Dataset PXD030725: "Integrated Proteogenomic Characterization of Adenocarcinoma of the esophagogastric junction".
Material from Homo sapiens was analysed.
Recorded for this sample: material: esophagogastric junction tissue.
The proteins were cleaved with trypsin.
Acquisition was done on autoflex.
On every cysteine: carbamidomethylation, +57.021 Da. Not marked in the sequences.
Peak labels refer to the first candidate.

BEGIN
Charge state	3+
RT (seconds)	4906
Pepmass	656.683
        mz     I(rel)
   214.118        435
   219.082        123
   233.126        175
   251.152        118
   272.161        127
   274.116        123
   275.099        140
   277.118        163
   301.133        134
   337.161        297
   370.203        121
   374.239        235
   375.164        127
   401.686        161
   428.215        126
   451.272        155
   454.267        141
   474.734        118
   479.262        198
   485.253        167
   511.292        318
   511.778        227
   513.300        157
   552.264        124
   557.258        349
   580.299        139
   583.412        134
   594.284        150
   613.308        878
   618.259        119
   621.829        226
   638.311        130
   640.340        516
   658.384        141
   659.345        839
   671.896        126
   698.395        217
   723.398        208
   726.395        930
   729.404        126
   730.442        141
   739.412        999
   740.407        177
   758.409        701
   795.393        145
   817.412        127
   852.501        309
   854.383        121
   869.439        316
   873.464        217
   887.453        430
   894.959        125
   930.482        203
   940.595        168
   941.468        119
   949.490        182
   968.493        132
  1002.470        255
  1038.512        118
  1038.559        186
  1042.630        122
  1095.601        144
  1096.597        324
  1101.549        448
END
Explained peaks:
y3 +INK: 374.239
y4 +H: 511.292
y5 +E: 640.340
y6 +V: 739.412
y6(2+): 370.203
y7 +I: 852.501
y8 +W: 1038.559
y9 +G: 1095.601
y10(2+) +F: 621.829
b2 +HI: 251.152
b4 +YA: 485.253
b5 +Q: 613.308
b6 +L: 726.395
b7 +F: 873.464
b8 +G: 930.482
a6: 698.395
int IVEH: 479.262
Potential peptides:
1) HIYAQLFGWIVEHINK (very high)
Molecular formula: C95H138N24O22
Calculated mass: 1967.0418 Da
Protein: Unconventional myosin-Vb (MYO5B, Q9ULV0)
Position in protein: 407-422
Protein's organism: Homo sapiens
Residues whose order the peaks leave open: H1-I2, Y3-A4, I14-K16